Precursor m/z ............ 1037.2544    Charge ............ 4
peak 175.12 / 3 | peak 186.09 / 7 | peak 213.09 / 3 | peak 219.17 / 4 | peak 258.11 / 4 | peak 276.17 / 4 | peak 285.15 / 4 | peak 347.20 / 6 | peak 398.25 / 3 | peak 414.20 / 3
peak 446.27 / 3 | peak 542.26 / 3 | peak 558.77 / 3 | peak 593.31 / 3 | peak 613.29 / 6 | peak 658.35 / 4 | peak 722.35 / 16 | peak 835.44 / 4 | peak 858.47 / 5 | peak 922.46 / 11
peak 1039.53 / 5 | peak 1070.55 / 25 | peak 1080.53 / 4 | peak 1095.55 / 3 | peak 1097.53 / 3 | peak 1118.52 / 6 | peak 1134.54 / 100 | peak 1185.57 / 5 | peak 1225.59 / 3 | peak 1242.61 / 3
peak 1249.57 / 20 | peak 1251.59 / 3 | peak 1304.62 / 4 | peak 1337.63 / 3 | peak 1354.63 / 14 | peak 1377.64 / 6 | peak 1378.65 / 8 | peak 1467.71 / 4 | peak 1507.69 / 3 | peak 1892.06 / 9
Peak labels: 175.12: y1 +R; 276.17: y2 +T; 347.20: y3 +A; 446.27: y4 +V; 593.31: y5 +M[+15.9949]; 722.35: y6 +E; 835.44: y7 +I; 922.46: y8 +S; 1134.54: y10 +PD; 1249.57: y11 +D; 1377.64: y13 +GA; 186.09: b2 +GQ; 285.15: b3 +V; 414.20: b4 +E; 542.26: b5 +Q; 613.29: b6 +A; 1097.53: b10; 1225.59: b11 +Q; 1354.63: b12 +E; 1467.71: b13 +L; 658.35: y6-CH4SO; 858.47: y8-CH4SO; 1070.55: y10-CH4SO; 558.77: y10-H2O++; 1185.57: y11-CH4SO; 213.09: internal DP; 258.11: internal EQ; 1378.65: y13 isotope
Interpretation: GQVEQANQELQELIQSVKDFLNQEGADPDSIEM[+15.9949]VATR [very strong]
Chemical formula: C174H281N49O66S; Explained intensity: 85%; Backbone bonds with an ion: 20 of 36; Protein match: Laminin subunit beta-2 (LAMB2, P55268); Protein's organism: Homo sapiens

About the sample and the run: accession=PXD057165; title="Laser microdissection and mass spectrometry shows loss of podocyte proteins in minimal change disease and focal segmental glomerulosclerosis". Sample origin: Homo sapiens. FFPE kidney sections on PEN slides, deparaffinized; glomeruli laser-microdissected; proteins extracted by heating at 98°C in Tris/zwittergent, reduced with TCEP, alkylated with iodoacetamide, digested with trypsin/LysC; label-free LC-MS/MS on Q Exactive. The sample: material: kidney glomeruli (laser-microdissected, FFPE biopsy); clinical group: membranous nephropathy. Peptides were produced with trypsin as the protease. Data acquired on Q Exactive.